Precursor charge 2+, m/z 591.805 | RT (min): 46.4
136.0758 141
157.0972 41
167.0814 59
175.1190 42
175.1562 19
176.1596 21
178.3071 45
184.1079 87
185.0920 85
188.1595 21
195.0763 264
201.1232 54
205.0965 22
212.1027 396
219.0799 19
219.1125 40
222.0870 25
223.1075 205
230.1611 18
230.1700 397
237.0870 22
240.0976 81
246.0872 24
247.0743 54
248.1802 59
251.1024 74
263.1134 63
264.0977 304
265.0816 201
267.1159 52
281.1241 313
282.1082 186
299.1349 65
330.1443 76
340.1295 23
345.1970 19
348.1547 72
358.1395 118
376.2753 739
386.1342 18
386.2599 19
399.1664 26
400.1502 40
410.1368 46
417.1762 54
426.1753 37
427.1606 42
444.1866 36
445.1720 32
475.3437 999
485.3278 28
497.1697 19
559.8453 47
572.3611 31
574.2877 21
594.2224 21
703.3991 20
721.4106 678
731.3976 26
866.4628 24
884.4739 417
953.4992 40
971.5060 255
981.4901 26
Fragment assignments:
136.0758  Imm-Y
157.0972  PS-28 internal
167.0814  PS-18 internal
184.1079  a2
185.0920  PS internal
195.0763  b2-17
212.1027  b2
219.0799  MD-28 internal
223.1075  SY-28 internal
230.1700  whole tag
247.0743  MD internal
251.1024  SY internal
281.1241  b3-18
282.1082  b3-17
299.1349  b3
330.1443  PSY-18 internal
348.1547  PSY internal
376.2753  y1
410.1368  YMD internal
444.1866  b4-18
445.1720  b4-17
475.3437  y2
497.1697  SYMD internal
572.3611  y3-18
594.2224  PSYMD internal
703.3991  y4-18
721.4106  y4
866.4628  y5-18
884.4739  y5
953.4992  y6-18
971.5060  y6
Leading candidate: NPSYMDVK(+229.16)
Reliability: near certain, 99%
Other contenders: none found
Elemental formula: C49[13C]4H84N11[15N]O16S | Intensity explained: 78% | Bond coverage: 5 of 7 | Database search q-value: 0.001 | Protein match: Microsomal triglyceride transfer protein large subunit (Mttp, O08601) | Residues the ladder does not order: N1-P2, M5-D6

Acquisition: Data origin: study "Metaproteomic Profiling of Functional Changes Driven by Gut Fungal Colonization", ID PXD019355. The material is from Mus musculus. Recorded for this sample: material: jejunal tissue. The protease here was trypsin. MS/MS on Orbitrap Fusion Lumos, fragmentation by HCD.